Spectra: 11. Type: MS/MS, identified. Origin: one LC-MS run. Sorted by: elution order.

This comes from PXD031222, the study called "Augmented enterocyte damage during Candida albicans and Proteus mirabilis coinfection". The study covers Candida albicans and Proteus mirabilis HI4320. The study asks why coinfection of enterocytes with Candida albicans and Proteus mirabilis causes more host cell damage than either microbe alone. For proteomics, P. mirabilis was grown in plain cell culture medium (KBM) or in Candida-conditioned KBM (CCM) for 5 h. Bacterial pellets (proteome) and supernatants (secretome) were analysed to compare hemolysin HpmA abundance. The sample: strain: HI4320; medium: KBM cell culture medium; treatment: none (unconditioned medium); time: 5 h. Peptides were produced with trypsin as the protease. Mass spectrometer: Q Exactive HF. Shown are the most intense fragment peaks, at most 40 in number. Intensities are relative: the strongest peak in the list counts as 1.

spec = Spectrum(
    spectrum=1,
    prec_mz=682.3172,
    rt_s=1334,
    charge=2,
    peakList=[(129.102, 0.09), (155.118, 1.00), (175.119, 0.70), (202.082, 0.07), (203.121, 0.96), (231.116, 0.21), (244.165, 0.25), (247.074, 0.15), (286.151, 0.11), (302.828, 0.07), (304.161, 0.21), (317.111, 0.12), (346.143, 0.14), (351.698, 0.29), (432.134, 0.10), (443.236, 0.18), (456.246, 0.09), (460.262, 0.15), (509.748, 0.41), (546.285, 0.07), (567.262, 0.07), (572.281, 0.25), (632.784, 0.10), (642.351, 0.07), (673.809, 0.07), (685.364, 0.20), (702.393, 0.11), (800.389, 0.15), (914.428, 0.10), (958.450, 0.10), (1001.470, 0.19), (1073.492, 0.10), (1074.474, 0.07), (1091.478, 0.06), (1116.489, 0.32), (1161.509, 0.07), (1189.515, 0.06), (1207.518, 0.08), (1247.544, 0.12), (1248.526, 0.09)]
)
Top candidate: VMDSNDLERER (confident)
Peak assignments:
- y1, 175.119
- int(SN), 202.082
- a2, 203.121
- b2, 231.116
- int(MD), 247.074
- y2-H2O, 286.151
- y2, 304.161
- int(DSN), 317.111
- b3, 346.143
- y5++, 351.698
- int(DSND), 432.134
- y3-NH3, 443.236
- y3, 460.262
- y8++, 509.748
- y9++, 567.262
- y4-NH3, 572.281
- y10++, 632.784
- p-NH3++, 673.809
- y5-NH3, 685.364
- y5, 702.393
- y6-NH3, 800.389
- y7-NH3, 914.428
- y8-NH3, 1001.470
- y9-NH3, 1116.489
- b10, 1189.515

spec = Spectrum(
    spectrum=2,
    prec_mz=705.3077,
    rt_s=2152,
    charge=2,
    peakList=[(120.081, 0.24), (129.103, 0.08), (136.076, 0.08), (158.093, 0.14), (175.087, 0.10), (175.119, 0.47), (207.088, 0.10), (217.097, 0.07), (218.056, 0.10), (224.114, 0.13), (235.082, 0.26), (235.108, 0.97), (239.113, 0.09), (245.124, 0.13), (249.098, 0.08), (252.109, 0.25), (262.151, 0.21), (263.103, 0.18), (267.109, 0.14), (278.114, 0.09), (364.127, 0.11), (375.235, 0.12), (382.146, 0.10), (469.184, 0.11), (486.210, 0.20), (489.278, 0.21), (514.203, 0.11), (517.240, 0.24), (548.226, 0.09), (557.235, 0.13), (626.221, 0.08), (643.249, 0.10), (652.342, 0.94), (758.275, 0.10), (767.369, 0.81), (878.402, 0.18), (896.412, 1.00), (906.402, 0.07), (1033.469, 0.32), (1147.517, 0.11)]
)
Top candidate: DFNHEDYNLSR (confident)
Peak assignments:
- imm F, 120.081
- imm Y, 136.076
- y1-NH3, 158.093
- y1, 175.119
- int(NH-CO), 224.114
- a2, 235.108
- int(HE-CO), 239.113
- y2-NH3, 245.124
- int(HE-H2O), 249.098
- int(NH), 252.109
- y2, 262.151
- b2, 263.103
- int(HE), 267.109
- int(YN), 278.114
- y3, 375.235
- a4, 486.210
- y4, 489.278
- b4, 514.203
- y8++, 517.240
- b5-NH3, 626.221
- b5, 643.249
- y5, 652.342
- b6, 758.275
- y6, 767.369
- y7-H2O, 878.402
- y7, 896.412
- y8, 1033.469
- y9, 1147.517

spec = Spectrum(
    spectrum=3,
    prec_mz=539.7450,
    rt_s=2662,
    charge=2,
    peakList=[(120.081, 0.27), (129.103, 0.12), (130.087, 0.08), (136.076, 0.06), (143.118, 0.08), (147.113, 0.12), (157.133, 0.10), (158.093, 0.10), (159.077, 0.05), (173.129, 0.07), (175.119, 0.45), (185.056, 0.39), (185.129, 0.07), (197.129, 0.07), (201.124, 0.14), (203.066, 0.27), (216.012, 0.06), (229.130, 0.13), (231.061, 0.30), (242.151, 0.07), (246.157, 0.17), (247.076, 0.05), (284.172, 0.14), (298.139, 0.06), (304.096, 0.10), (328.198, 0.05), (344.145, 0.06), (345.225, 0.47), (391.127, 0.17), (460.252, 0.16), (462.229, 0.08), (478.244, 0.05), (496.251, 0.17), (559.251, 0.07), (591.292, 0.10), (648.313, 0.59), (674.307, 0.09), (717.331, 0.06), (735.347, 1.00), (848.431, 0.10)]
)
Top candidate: DDLSGMDVAR (confident)
Peak assignments:
- y1-NH3, 158.093
- int(LS-CO), 173.129
- y1, 175.119
- int(LS), 201.124
- a2, 203.066
- y2-NH3, 229.130
- b2, 231.061
- y2, 246.157
- int(MD), 247.076
- int(GMD), 304.096
- y3-NH3, 328.198
- b3, 344.145
- y3, 345.225
- int(SGMD), 391.127
- y4, 460.252
- y5, 591.292
- y6, 648.313
- y7-H2O, 717.331
- y7, 735.347
- y8, 848.431

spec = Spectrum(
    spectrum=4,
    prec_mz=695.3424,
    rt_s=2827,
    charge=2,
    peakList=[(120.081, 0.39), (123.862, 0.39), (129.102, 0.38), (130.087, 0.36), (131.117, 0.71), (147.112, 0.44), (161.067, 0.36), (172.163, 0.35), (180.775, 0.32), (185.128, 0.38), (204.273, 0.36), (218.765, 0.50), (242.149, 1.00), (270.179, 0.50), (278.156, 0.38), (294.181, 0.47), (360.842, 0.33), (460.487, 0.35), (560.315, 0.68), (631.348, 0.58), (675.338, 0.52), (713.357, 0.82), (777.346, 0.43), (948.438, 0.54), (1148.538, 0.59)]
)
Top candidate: LQEAC[Carbamidomethyl]LDSGIAGR (probable)
Peak assignments:
- b2, 242.149
- y6, 560.315
- y7, 675.338
- y9, 948.438
- y11, 1148.538

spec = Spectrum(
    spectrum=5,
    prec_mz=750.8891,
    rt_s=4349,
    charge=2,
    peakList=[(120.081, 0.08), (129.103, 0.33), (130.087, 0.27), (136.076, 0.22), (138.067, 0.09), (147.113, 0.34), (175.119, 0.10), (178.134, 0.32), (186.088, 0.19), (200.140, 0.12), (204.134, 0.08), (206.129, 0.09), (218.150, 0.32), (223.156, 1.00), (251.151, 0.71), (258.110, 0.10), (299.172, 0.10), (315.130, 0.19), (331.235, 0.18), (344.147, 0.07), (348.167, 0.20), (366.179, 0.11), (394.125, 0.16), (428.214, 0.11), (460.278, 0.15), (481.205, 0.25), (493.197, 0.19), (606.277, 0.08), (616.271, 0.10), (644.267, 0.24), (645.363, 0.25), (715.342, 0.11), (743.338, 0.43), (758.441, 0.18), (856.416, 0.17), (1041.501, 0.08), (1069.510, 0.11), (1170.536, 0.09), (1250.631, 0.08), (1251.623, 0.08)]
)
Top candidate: HLDDYVIGQELAK (confident)
Peak assignments:
- y1-H2O, 129.103
- y1-NH3, 130.087
- imm Y, 136.076
- y1, 147.113
- int(GQ), 186.088
- y2-H2O, 200.140
- y2, 218.150
- a2, 223.156
- b2, 251.151
- int(QE), 258.110
- int(IGQ), 299.172
- int(GQE), 315.130
- y3, 331.235
- int(LDD), 344.147
- b3-H2O, 348.167
- b3, 366.179
- int(DDY), 394.125
- int(IGQE), 428.214
- y4, 460.278
- b4, 481.205
- int(DDYV), 493.197
- a5, 616.271
- b5, 644.267
- y6, 645.363
- a6, 715.342
- b6, 743.338
- y7, 758.441
- b7, 856.416
- b9, 1041.501
- b10, 1170.536
- y11, 1250.631
- y11 M+1, 1251.623

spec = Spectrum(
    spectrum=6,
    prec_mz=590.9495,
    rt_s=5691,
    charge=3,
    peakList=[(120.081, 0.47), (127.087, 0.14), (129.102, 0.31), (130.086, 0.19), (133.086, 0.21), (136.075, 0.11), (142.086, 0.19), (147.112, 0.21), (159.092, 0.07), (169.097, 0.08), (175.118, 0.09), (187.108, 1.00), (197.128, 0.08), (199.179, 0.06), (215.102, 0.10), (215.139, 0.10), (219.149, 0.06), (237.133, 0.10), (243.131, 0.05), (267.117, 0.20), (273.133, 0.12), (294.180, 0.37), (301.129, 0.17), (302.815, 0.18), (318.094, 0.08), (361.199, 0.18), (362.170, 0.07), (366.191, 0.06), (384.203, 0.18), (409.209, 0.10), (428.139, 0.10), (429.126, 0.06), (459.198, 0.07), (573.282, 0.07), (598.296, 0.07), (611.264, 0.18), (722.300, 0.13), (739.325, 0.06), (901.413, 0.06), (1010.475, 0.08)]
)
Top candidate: DVFVHYSAIQSDDFK (confident)
Peak assignments:
- imm F, 120.081
- y1-H2O, 129.102
- y1-NH3, 130.086
- imm Y, 136.075
- y1, 147.112
- a2, 187.108
- b2, 215.102
- int(VH), 237.133
- int(HY-CO), 273.133
- y2, 294.180
- int(HY), 301.129
- int(SDD), 318.094
- b3, 362.170
- int(FVH), 384.203
- y3, 409.209
- int(HYSA), 459.198
- b5, 598.296
- y5, 611.264
- y6-NH3, 722.300
- y6, 739.325
- b8-H2O, 901.413
- y9, 1010.475

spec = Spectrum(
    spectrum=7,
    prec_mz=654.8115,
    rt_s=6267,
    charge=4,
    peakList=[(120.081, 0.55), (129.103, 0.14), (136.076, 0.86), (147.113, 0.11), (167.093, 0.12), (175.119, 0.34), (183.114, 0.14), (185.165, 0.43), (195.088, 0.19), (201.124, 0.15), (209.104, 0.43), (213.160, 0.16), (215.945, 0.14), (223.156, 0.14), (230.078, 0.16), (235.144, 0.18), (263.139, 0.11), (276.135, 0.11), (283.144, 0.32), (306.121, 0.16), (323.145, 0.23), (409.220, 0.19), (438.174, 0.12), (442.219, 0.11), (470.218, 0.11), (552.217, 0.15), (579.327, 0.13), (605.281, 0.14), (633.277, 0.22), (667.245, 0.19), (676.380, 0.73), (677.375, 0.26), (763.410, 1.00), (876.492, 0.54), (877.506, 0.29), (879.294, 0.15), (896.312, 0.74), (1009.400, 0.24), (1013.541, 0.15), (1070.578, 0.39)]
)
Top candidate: AHNDNDGGDLVYFQGHISPGIYAR (confident)
Peak assignments:
- imm F, 120.081
- imm Y, 136.076
- int(GH-CO), 167.093
- y1, 175.119
- int(IS-H2O), 183.114
- int(LV-CO), 185.165
- int(GH), 195.088
- int(IS), 201.124
- b2, 209.104
- int(LV), 213.160
- int(ND), 230.078
- int(VY-CO), 235.144
- int(VY), 263.139
- int(FQ), 276.135
- b3-NH3, 306.121
- b3, 323.145
- y3, 409.220
- b4, 438.174
- int(FQGH), 470.218
- b5, 552.217
- y5, 579.327
- b6, 667.245
- y6, 676.380
- y7, 763.410
- y8, 876.492
- b9-NH3, 879.294
- b9, 896.312
- b10, 1009.400
- y10, 1070.578

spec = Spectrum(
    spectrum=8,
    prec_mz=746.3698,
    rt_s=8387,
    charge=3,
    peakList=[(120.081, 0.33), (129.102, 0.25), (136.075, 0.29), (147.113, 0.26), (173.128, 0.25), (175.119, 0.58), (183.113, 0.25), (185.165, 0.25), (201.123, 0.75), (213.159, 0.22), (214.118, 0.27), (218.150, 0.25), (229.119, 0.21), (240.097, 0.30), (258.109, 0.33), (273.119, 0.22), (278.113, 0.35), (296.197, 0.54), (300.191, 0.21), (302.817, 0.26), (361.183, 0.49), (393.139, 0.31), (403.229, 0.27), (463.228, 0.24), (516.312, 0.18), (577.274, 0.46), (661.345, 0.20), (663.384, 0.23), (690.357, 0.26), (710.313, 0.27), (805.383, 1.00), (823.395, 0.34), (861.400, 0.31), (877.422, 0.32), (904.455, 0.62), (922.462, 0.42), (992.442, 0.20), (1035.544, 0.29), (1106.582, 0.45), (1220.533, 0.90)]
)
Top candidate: ISLVVNYDIPMDSESYVHR (probable)
Peak assignments:
- imm Y, 136.075
- a2, 173.128
- y1, 175.119
- b2-H2O, 183.113
- b2, 201.123
- b3-H2O, 296.197
- int(SLV), 300.191
- int(NYD), 393.139
- y5, 661.345
- y7, 877.422
- y8, 992.442
- y10, 1220.533

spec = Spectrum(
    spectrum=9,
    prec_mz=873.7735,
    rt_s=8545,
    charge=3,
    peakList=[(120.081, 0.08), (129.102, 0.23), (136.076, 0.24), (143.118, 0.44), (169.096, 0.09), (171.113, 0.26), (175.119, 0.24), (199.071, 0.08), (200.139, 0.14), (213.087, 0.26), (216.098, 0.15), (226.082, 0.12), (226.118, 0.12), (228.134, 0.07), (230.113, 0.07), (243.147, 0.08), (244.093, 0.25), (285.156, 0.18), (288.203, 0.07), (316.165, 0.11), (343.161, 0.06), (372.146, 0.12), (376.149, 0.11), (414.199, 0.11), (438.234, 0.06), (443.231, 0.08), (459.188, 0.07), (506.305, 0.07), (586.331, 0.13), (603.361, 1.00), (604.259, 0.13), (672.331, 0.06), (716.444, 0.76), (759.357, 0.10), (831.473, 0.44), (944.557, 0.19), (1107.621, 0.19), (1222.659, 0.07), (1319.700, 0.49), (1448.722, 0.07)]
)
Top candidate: AVNEQSTQANKEPDYLDIPAFLR (confident)
Peak assignments:
- imm F, 120.081
- imm Y, 136.076
- a2, 143.118
- int(PA), 169.096
- b2, 171.113
- y1, 175.119
- int(PD), 213.087
- int(QS), 216.098
- int(NE-H2O), 226.082
- int(TQ), 230.113
- int(NK), 243.147
- int(NE), 244.093
- b3, 285.156
- y2, 288.203
- int(PAF), 316.165
- int(VNE), 343.161
- int(PDY), 376.149
- b4, 414.199
- y4, 506.305
- y5-NH3, 586.331
- y5, 603.361
- int(PDYLD), 604.259
- y6, 716.444
- y7, 831.473
- y8, 944.557
- y9, 1107.621
- y11, 1319.700

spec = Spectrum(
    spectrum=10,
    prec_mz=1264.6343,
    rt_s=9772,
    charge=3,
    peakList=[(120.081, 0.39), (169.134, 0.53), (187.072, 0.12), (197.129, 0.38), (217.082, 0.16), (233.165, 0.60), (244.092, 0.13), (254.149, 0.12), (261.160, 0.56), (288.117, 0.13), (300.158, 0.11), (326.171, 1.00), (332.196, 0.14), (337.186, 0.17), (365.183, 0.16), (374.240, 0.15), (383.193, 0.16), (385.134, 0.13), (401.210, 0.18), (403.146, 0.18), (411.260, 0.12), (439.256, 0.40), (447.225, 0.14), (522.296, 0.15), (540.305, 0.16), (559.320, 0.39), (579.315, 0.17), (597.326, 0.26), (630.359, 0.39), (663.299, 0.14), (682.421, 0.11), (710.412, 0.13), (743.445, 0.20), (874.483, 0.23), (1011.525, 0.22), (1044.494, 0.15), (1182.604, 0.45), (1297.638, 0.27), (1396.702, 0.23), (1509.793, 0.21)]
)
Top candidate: FLADTDQGPVPVEITGIEGDEVIVDGNHMLAGQNLK (probable)
Peak assignments:
- imm F, 120.081
- int(PV-CO), 169.134
- int(AD), 187.072
- int(PV), 197.129
- int(DT), 217.082
- a2, 233.165
- int(DQ), 244.092
- int(GPV), 254.149
- b2, 261.160
- int(ADT), 288.117
- int(LAD), 300.158
- int(PVE), 326.171
- b3, 332.196
- y3, 374.240
- int(ADTD), 403.146
- int(PVEI), 439.256
- b4, 447.225
- int(PVPVE), 522.296
- int(PVEIT), 540.305
- y5, 559.320
- int(PVEITG), 597.326
- y6, 630.359
- b6, 663.299
- y7, 743.445
- y8, 874.483
- b10, 1044.494
- y11, 1182.604
- y12, 1297.638
- y13, 1396.702
- y14, 1509.793

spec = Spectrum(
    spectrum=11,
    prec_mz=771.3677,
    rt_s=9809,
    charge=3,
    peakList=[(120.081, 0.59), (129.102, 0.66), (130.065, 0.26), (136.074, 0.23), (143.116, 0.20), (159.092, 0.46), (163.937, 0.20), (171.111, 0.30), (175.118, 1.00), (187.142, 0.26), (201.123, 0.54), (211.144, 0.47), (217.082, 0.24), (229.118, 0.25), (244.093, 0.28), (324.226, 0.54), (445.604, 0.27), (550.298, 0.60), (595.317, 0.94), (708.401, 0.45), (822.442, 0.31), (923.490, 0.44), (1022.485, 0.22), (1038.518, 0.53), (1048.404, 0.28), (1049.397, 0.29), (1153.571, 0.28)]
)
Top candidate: MKDDEWQDIIDTNLSSVFR (probable)
Peak assignments:
- imm F, 120.081
- imm W, 159.092
- y1, 175.118
- int(LS), 201.123
- int(DT), 217.082
- int(DI), 229.118
- int(QD), 244.093
- y5, 595.317
- y6, 708.401
- y7, 822.442
- y8, 923.490
- y9, 1038.518
- b8, 1048.404